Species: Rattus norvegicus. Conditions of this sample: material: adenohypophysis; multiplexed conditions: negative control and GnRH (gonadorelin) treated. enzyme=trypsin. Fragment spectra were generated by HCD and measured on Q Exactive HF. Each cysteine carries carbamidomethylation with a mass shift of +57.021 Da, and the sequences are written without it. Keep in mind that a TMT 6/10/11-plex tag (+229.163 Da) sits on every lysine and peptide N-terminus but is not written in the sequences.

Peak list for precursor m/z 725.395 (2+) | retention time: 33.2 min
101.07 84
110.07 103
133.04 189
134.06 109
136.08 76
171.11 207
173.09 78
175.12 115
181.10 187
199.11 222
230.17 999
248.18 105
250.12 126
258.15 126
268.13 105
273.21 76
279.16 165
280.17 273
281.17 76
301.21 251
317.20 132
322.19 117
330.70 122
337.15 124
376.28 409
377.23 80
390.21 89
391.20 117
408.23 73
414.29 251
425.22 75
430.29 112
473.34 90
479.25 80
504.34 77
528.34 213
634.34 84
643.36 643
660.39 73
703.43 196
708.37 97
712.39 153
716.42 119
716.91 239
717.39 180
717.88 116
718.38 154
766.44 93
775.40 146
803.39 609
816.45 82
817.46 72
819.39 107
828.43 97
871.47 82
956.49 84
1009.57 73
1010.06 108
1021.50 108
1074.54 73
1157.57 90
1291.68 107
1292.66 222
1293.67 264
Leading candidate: FQEYYNK, 0.90
Molecular formula: C63[13C]8H102N12[15N]2O18; Share of listed intensity explained: 18%; Cleavages seen: 3 of 6; Protein: FYVE and coiled-coil domain-containing protein 1 (Fyco1, D3Z9D2); Protein positions: 1075-1081; Taxon: Rattus norvegicus; Measured neutral mass: 1448.775 Da; Order not shown by the fragments: Q2-E3, Y4-N6
Peak annotations: y1 at 376.28; y4 at 816.45; b1 at 377.23; b3 at 634.34; immonium Q at 101.07; immonium Y at 136.08; cleaved tag at 230.17